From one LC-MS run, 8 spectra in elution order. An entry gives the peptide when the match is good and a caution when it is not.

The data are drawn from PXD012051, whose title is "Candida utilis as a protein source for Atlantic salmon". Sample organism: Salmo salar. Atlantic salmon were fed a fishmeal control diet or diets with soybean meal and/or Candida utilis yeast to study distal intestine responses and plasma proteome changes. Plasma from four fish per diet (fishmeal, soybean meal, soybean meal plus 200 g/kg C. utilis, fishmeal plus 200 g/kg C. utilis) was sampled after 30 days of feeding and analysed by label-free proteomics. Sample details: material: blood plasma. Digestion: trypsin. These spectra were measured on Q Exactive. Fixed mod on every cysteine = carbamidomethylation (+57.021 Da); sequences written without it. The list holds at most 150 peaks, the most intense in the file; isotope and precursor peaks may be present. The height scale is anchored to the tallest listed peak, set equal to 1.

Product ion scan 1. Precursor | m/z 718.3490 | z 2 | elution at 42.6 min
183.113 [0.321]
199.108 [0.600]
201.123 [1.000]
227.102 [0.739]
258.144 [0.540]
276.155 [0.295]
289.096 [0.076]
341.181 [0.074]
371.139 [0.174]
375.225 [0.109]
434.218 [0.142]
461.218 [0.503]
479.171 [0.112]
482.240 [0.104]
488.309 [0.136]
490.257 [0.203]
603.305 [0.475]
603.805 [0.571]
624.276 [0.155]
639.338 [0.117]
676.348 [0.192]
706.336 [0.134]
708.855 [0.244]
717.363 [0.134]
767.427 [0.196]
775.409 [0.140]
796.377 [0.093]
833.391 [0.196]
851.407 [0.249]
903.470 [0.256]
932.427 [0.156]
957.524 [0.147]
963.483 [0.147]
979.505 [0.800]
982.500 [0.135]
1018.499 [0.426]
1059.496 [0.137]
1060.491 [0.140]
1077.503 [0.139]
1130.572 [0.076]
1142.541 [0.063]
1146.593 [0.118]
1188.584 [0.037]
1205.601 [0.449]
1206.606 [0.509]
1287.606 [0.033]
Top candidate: unknown
Some peaks fit a peptide that may have been co-isolated: TSVKDQVIEMQR/2 at m/z 717.37, with y3 434.218, y5 676.348, y6 775.409, y7 903.470, y8 1018.499, y9 1146.593

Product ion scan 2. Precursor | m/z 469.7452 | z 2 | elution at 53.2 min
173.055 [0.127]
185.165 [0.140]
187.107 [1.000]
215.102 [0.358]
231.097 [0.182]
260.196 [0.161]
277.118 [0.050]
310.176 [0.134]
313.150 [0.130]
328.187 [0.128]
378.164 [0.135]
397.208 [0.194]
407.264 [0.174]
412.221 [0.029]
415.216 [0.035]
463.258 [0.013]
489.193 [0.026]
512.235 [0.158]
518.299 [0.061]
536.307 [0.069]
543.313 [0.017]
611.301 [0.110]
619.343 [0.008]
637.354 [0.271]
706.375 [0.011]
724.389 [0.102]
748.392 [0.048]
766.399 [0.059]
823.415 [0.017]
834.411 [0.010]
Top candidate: ATETEFIK
P(correct): 95%
Modifications: none
Mass error: +0.2 ppm
Stretches of unproven order: A1-T2, I7-K8
Peak annotations:
- 260.196: y2
- 407.264: y3
- 536.307: y4
- 637.354: y5
- 766.399: y6
- 518.299: y4-H2O
- 619.343: y5-H2O
- 310.176: y5-H2O++
- 748.392: y6-H2O
- 378.164: int(TEF)

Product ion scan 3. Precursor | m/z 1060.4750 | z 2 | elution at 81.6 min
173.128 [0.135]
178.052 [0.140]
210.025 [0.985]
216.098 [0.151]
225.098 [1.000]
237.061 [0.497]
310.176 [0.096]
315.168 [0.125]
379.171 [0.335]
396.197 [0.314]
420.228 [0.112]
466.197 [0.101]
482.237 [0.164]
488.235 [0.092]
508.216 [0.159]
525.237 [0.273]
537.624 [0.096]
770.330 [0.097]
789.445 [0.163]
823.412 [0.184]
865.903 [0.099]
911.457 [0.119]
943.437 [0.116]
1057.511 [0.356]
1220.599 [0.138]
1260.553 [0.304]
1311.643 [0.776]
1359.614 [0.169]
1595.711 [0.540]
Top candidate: unidentified

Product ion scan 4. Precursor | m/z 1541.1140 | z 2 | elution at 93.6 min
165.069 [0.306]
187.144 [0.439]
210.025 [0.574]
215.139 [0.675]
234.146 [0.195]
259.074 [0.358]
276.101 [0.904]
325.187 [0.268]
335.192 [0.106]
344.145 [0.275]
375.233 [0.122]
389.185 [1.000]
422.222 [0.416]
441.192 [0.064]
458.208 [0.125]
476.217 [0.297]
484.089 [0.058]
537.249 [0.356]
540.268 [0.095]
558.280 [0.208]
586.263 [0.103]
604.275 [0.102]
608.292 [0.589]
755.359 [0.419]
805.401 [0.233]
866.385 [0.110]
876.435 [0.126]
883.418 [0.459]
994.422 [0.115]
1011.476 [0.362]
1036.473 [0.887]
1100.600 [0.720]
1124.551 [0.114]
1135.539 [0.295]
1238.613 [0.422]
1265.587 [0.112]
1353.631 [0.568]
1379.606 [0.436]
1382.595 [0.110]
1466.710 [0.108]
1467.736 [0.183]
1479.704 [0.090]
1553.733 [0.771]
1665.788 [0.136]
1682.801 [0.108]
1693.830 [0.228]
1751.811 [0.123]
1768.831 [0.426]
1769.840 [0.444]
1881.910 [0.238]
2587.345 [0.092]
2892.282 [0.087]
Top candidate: no confident match

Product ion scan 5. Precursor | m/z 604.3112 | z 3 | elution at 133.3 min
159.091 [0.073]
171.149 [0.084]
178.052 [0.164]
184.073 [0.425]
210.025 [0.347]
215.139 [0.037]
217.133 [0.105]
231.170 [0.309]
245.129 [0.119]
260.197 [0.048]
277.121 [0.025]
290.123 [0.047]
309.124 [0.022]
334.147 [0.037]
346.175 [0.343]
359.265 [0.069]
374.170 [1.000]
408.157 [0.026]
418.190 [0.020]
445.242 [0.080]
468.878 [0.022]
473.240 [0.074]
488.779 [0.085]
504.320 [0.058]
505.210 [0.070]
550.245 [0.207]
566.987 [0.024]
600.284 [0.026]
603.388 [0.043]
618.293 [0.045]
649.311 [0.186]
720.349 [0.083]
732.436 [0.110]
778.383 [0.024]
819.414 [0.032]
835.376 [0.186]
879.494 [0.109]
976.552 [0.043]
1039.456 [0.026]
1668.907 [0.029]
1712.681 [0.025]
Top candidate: unidentified

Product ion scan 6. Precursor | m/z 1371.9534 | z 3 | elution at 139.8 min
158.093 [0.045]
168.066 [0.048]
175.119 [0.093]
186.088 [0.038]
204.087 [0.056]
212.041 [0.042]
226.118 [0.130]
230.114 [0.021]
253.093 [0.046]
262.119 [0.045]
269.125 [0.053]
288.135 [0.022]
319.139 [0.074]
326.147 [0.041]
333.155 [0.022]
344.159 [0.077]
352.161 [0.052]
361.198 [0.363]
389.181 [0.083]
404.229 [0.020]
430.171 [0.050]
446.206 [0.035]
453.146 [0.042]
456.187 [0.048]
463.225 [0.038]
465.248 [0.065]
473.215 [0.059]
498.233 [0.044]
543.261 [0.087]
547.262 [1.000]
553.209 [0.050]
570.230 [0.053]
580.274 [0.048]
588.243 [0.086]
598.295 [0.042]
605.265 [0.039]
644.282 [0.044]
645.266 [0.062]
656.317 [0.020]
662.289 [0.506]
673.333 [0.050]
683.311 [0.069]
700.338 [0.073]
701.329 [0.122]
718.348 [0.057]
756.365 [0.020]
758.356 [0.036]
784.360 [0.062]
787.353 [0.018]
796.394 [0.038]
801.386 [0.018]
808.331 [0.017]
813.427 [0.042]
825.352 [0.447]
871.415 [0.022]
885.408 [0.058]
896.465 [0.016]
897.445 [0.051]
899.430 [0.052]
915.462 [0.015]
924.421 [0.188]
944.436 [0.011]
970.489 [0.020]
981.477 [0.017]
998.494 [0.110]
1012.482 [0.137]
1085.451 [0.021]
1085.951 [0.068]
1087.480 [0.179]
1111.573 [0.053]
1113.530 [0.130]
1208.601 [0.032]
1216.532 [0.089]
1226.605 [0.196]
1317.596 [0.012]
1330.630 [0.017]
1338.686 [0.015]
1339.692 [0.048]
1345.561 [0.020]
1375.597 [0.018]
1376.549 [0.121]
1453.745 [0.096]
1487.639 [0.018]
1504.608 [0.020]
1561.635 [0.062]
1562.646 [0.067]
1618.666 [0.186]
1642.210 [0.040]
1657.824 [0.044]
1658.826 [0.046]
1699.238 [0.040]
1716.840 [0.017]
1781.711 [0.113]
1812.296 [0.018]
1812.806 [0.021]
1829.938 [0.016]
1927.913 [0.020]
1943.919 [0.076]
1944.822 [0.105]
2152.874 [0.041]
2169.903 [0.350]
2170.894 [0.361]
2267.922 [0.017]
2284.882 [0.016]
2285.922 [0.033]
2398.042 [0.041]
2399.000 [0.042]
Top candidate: unassigned

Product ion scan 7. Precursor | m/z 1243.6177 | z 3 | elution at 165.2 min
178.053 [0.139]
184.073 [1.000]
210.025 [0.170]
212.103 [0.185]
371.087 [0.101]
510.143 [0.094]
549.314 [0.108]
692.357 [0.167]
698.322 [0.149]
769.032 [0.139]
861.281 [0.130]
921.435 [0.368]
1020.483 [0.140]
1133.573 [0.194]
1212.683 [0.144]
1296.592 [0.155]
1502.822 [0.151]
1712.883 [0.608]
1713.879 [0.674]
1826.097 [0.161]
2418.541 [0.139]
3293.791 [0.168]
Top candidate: unassigned

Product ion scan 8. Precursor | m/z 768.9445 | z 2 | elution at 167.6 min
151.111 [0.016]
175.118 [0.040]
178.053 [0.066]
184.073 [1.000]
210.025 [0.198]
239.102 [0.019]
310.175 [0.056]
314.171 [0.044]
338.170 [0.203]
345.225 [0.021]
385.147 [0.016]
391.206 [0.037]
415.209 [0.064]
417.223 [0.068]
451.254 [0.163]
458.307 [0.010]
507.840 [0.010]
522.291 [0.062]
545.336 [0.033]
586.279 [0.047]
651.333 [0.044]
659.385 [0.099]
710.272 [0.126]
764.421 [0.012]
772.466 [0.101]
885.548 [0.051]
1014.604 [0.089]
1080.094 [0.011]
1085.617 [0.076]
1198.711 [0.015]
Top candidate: none found